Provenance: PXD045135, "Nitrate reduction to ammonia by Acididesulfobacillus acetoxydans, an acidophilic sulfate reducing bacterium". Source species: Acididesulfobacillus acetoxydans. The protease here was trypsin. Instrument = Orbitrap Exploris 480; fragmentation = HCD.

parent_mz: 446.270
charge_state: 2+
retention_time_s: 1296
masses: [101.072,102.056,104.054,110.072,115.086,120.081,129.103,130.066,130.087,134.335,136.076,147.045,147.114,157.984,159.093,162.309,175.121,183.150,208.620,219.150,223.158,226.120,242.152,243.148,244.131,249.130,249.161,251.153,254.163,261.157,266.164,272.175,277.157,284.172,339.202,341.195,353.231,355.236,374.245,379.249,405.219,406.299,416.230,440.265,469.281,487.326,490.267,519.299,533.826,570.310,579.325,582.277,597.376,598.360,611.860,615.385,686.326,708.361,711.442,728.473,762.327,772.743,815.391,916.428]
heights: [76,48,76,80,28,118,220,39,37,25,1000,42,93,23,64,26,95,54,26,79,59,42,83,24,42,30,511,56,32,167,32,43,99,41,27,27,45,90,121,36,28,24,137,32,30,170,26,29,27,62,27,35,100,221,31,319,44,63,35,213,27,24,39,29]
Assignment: YLQLLNK [confident, 99%]
PTMs: none | Matched intensity: 64% | Bond coverage: 6 of 6 | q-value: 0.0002 | Protein: Helicase domain/SNF2 protein (DEACI_1508, A0A8S0Y2I5)
Assigned peaks: 101.072 immonium Q; 129.103 y1-H2O; 130.087 y1-NH3; 136.076 immonium Y; 147.114 y1; 242.152 internal LQ; 243.148 y2-H2O; 244.131 y2-NH3; 249.161 a2; 261.157 y2; 277.157 b2; 355.236 internal LQL; 374.245 y3; 405.219 b3; 469.281 internal QLLN; 487.326 y4; 598.360 y5-NH3; 615.385 y5; 711.442 y6-NH3; 728.473 y6
Another precursor seems to contribute: KHIPIYLTEDMVGHK/4 at m/z 445.99, with 266.164 b2; 284.172 y2; 341.195 y3; 379.249 b3; 440.265 y4; 916.428 y8